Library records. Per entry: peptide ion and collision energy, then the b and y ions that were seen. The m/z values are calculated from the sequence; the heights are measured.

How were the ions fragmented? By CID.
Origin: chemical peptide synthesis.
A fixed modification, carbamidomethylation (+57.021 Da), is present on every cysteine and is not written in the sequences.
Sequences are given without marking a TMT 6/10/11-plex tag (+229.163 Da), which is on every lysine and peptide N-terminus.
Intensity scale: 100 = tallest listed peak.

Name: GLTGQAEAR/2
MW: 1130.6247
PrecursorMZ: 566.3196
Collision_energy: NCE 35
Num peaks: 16
175.12 12 y1
246.16 44 y2
287.19 13 b1
375.20 2 y3
400.28 18 b2
446.24 6 y4
501.32 21 b3
558.34 15 b4
574.29 2 y5
631.32 17 y6
686.40 36 b5
732.36 26 y7
757.44 32 b6
845.45 9 y8
886.48 100 b7
957.52 33 b8

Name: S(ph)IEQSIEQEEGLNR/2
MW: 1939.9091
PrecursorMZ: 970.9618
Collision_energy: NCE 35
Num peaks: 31
289.16 7 y2
397.17 13 b1
402.25 18 y3
423.21 5 y7^2
459.27 64 y4
487.73 15 y8^2
510.25 5 b2
544.27 16 y9^2
587.79 12 y10^2
588.31 56 y5
639.30 30 b3
651.82 7 y11^2
716.34 23 y12^2
717.35 57 y6
767.35 75 b4
772.88 30 y13^2
845.41 100 y7
854.39 36 b5
974.45 17 y8
1087.54 40 y9
1096.51 34 b7
1174.57 100 y10
1224.57 27 b8
1302.63 62 y11
1353.61 19 b9
1431.67 57 y12
1482.66 39 b10
1539.68 3 b11
1544.76 27 y13
1652.76 12 b12
1766.80 16 b13

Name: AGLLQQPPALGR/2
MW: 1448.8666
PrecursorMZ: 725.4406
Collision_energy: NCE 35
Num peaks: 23
232.14 3 y2
301.21 12 b1
345.22 5 y3
358.23 15 b2
416.26 4 y4
433.75 2 y8^2
471.31 31 b3
490.29 2 y9^2
513.31 9 y5
575.34 1 y11^2
584.40 35 b4
610.37 88 y6
712.46 39 b5
738.43 13 y7
840.51 100 b6
866.48 28 y8
937.57 4 b7
979.57 36 y9
1092.65 8 y10
1105.66 9 b9
1149.67 26 y11
1218.74 8 b10
1275.76 9 b11

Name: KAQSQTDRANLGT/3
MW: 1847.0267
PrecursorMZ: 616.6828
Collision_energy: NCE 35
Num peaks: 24
294.22 4 b1^2
329.74 5 b2^2
393.77 16 b3^2
437.28 6 b4^2
488.25 3 y9^2
501.31 9 b5^2
551.83 9 b6^2
587.43 4 b1
595.79 100 y11^2
609.35 19 b7^2
631.35 20 y6
658.47 2 b2
687.40 4 b8^2
722.92 2 b9^2
746.38 3 y7
779.94 18 b10^2
786.52 5 b3
836.48 13 b11^2
847.43 29 y8
864.99 9 b12^2
873.56 2 b4
975.49 2 y9
1062.52 8 y10
1261.61 3 y12

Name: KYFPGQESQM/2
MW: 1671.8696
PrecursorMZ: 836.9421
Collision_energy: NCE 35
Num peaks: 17
526.32 5 b5^2
587.43 17 b1
590.35 23 b6^2
622.25 1 y5
654.87 46 b7^2
698.39 37 b8^2
750.49 22 b2
762.42 100 b9^2
776.32 51 y7
897.56 70 b3
923.39 9 y8
994.61 1 b4
1051.63 5 b5
1086.46 2 y9
1179.69 10 b6
1308.74 9 b7
1395.77 7 b8

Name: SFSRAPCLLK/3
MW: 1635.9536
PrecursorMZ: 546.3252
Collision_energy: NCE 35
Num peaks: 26
188.64 3 y1^2
317.20 10 b1
354.21 92 b4^2
376.28 92 y1
381.74 27 y4^2
389.72 24 b5^2
430.27 40 y5^2
438.25 5 b6^2
464.27 19 b2
465.79 4 y6^2
489.36 100 y2
518.27 27 b7^2
551.30 12 b3
574.81 24 b8^2
587.35 13 y8^2
602.44 54 y3
631.35 42 b9^2
660.89 29 y9^2
707.40 7 b4
762.47 52 y4
778.44 3 b5
859.53 49 y5
930.56 17 y6
1035.52 2 b7
1148.61 3 b8
1261.69 3 b9

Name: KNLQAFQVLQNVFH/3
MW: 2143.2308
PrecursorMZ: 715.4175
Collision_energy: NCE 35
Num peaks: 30
303.15 11 y2
351.24 2 b2^2
402.21 2 y3
407.78 4 b3^2
471.81 14 b4^2
507.33 9 b5^2
516.26 4 y4
580.86 13 b6^2
587.43 2 b1
601.82 2 y10^2
644.32 39 y5
665.85 1 y11^2
694.43 76 b8^2
701.47 3 b2
750.97 45 b9^2
757.40 6 y6
815.00 42 b10^2
856.47 4 y7
872.02 88 b11^2
921.55 100 b12^2
942.61 3 b4
984.53 2 y8
995.09 30 b13^2
1013.65 3 b5
1131.59 2 y9
1160.72 3 b6
1202.63 2 y10
1288.78 2 b7
1387.85 3 b8
1500.93 2 b9